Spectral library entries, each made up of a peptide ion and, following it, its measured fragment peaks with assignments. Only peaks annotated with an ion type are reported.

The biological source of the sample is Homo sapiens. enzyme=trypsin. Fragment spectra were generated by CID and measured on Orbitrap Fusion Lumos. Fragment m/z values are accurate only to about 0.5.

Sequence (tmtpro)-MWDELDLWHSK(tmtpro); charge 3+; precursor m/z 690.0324
338.3[26%] "y3++"
401.7[35%] "y7+++"
451.3[38%] "y1+"
452.5[14%] "y1+ M+1"
487.9[18%] "y5++"
538.4[62%] "y2+"
539.2[22%] "y2+ M+1"
657.3[15%] "y3-H2O+ or y8-H2O++"
675.4[100%] "y3+"
676.4[15%] "y3+ M+1"
697.6[18%] "b8++"
737.3[16%] "b3+"
738.3[8%] "b3+ M+1"
766.1[41%] "b9++"
809.6[17%] "b10++"
861.6[16%] "y4+"
866.4[12%] "b4+"
1094.4[22%] "b6+"
1095.4[16%] "b6+ M+1"
1207.5[24%] "b7+"
1208.5[17%] "b7+ M+1"
1393.6[10%] "b8+"
Reliability: almost certain

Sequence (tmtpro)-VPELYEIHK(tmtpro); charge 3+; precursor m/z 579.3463
294.7[44%] "y2++"
351.3[25%] "y3++"
404.3[23%] "b1+"
451.3[100%] "y1+"
452.3[16%] "y1+ M+1"
553.8[19%] "y6++"
573.5[43%] "p-H2O+++"
588.3[57%] "y2+"
589.3[12%] "y2+ M+1"
630.4[21%] "b3+"
631.4[5%] "b3+ M+1"
643.5[51%] "b8++"
701.4[12%] "y3+"
743.4[42%] "b4+"
744.5[11%] "b4+ M+1"
906.5[7%] "b5+"
907.5[5%] "b5+ M+1"
1035.6[27%] "b6+"
1036.5[11%] "b6+ M+1"
1148.6[27%] "b7+"
1149.6[11%] "b7+ M+1"
Reliability: almost certain

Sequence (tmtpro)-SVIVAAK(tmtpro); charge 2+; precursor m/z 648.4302
392.2[50%] "b1+"
393.2[4%] "b1+ M+1"
451.3[98%] "y1+"
452.3[6%] "y1+ M+1"
463.3[7%] "a2+"
473.3[14%] "b2-H2O+"
491.3[48%] "b2+"
492.3[4%] "b2+ M+1"
522.3[48%] "y2+"
523.3[14%] "y2+ M+1"
593.4[100%] "y3+"
594.4[19%] "y3+ M+1"
604.4[98%] "b3+"
605.3[15%] "b3+ M+1"
639.7[67%] "p-H2O++"
692.4[60%] "y4+"
693.3[11%] "y4+ M+1"
703.5[95%] "b4+"
704.5[7%] "b4+ M+1"
746.5[4%] "a5+"
774.5[44%] "b5+"
775.6[9%] "b5+ M+1"
805.5[52%] "y5+"
806.5[22%] "y5+ M+1"
845.5[69%] "b6+"
846.6[6%] "b6+ M+1"
904.7[46%] "y6+"
905.7[6%] "y6+ M+1"
Reliability: almost certain